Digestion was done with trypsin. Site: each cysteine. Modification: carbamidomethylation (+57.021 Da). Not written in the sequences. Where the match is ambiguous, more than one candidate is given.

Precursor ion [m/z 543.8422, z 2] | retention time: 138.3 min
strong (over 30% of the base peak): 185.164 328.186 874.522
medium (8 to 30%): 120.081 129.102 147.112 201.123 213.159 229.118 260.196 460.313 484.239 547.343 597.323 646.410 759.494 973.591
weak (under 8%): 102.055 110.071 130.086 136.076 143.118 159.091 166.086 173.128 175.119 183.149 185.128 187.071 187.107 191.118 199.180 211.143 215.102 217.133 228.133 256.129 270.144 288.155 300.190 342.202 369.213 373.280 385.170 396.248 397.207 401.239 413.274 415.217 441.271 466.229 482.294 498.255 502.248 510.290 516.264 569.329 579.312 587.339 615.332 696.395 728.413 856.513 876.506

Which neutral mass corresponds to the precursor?
Neutral mass = 2 × (m/z − 1.00728) = 1085.670 Da.

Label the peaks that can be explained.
{"y1-H2O": 129.102, "y1-NH3": 130.086, "y1": 147.112, "internal SL-CO": 173.128, "a2": 185.164, "internal VS": 187.107, "internal SL": 201.123, "b2": 213.159, "internal VD": 215.102, "internal DL": 229.118, "y2": 260.196, "internal SSL-H2O": 270.144, "internal SSL": 288.155, "a3": 300.190, "b3": 328.186, "y3": 373.280, "internal SSLL": 401.239, "a4": 413.274, "internal DLVS": 415.217, "b4": 441.271, "y4": 460.313, "y5": 547.343, "y6": 646.410, "b7-H2O": 696.395, "y7": 759.494, "y8-H2O": 856.513, "y8": 874.522, "y9": 973.591}

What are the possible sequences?
IVDLVSSLLK - 99%

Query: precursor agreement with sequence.
Calculated m/z 543.8421 implies an error of +0.2 ppm.

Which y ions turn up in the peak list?
y1, y2, y3, y4, y5, y6, y7, y8 and y9.

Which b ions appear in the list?
b2, b3 and b4.